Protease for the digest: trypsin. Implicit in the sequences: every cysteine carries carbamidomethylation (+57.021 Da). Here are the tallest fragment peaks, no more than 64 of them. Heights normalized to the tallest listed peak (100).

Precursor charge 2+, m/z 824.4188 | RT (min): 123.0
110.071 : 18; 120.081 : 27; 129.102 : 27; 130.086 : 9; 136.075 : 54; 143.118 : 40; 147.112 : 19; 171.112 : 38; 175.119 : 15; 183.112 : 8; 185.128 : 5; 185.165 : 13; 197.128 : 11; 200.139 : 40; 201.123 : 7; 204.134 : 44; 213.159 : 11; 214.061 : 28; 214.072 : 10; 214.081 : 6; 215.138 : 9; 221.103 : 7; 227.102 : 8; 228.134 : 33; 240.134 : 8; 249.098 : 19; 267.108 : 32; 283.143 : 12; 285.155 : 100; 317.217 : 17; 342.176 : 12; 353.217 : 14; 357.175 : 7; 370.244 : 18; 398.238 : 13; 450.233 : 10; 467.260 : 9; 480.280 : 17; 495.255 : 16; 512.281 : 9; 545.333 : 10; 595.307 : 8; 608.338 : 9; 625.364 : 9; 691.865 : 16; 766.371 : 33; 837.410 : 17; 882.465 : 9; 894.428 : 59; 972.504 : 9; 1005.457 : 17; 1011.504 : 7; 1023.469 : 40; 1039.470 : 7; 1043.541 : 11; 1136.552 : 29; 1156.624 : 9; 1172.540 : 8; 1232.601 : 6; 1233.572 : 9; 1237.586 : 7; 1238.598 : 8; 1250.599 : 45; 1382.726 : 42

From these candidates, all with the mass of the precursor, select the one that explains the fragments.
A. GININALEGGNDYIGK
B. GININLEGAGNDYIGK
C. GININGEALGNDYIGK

B. Matching the b and y ions to the spectrum gives 13 for A, 17 for B and 13 for C.

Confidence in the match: firm, 99%
Fragment annotation:
  285.155 b3+
  894.428 y9+
  136.075 Imm-Y
  1250.599 y12+
  204.134 y2+
  1023.469 y10+
  200.139 IN-CO internal
  143.118 a2+
  171.112 b2+
  766.371 y7+
  228.134 IN internal
  1136.552 y11+
  129.102 y1-H2O+
  147.112 y1+
  370.244 a4+
  1005.457 y10-H2O+
  317.217 y3+
  480.280 y4+
  837.410 y8+
  495.255 b5-NH3+
  398.238 b4+
  342.176 NIN internal
  1233.572 y12-NH3+
  625.364 b6+
  882.465 b9+
  512.281 b5+
  130.086 y1-NH3+
  608.338 b6-NH3+
  595.307 y5+
  357.175 NLE internal